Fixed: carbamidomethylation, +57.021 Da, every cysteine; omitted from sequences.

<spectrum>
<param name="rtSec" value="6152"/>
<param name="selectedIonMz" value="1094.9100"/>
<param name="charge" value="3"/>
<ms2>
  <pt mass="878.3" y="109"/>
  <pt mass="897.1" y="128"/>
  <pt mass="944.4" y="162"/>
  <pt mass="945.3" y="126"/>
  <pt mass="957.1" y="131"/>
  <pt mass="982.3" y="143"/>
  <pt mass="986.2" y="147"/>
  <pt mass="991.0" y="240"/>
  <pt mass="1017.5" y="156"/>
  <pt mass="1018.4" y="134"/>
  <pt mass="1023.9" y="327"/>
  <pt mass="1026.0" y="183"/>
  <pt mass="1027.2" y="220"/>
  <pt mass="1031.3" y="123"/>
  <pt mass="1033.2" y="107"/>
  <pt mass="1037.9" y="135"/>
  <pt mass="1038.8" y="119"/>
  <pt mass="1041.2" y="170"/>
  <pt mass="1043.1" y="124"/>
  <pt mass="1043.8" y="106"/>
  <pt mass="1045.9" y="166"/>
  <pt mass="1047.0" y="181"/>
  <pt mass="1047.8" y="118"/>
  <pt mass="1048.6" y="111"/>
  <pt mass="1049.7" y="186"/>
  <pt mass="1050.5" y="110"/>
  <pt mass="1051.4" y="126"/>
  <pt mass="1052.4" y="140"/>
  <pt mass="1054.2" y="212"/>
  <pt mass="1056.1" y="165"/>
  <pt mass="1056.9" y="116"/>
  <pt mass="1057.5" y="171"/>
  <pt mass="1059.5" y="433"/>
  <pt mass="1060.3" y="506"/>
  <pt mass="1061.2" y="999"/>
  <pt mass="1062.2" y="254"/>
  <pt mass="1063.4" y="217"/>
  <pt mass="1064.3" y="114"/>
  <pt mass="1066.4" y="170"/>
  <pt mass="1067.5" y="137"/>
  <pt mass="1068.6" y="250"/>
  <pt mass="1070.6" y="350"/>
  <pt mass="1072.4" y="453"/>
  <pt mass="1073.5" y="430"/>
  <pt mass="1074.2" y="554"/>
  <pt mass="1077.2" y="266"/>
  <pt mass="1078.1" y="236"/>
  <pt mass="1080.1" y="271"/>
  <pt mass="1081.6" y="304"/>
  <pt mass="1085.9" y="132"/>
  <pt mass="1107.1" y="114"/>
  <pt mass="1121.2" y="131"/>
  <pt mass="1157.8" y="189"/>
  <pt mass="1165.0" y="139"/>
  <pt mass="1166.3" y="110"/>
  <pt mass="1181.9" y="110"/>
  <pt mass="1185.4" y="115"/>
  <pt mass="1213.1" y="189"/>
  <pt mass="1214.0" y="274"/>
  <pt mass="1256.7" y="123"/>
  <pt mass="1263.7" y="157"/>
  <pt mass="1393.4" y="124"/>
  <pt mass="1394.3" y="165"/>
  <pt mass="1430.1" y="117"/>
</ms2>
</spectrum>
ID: no reliable match
Neutral mass: 3281.708 Da

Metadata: Digestion was done with trypsin. Fragmentation was done with CID. Fragments were measured at unit resolution, so match them within 0.5 m/z.